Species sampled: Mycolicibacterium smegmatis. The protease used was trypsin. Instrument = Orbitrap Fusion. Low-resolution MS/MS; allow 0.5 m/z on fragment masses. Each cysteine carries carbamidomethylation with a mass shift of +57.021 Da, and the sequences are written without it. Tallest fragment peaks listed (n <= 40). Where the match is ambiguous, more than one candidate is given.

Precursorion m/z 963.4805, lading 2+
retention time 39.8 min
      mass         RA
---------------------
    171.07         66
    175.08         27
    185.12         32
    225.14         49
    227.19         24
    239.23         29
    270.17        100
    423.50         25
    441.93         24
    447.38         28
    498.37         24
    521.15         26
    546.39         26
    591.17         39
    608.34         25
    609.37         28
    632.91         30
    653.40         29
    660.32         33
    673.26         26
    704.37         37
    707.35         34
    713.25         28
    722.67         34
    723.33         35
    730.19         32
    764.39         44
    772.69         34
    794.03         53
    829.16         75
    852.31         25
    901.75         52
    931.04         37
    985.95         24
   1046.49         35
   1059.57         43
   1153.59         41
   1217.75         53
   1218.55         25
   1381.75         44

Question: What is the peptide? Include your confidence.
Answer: VAVIYYSATGHGTTMAQR
Reliability: secure

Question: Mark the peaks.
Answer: y1 +R at 175.08, y6 at 707.35, y7 +G at 764.39, y10 +TGH at 1059.57, y12 +SA at 1217.75, y12^2 at 609.37, y14^2 +YY at 772.69, y15^2 +I at 829.16, b2 +VA at 171.07, b3 +V at 270.17, b5 +IY at 546.39, y12 isotope at 1218.55

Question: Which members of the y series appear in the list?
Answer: y1, y6, y7, y10, y12, y14 and y15.

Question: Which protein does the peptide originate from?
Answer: Flavodoxin/nitric oxide synthase (MSMEI_2315, I7FB67), residues 8 to 25.

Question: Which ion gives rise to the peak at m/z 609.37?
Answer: The identity of the m/z 609.37 peak is y12^2: the last 12 residues (SATGHGTTMAQR), charge 2+.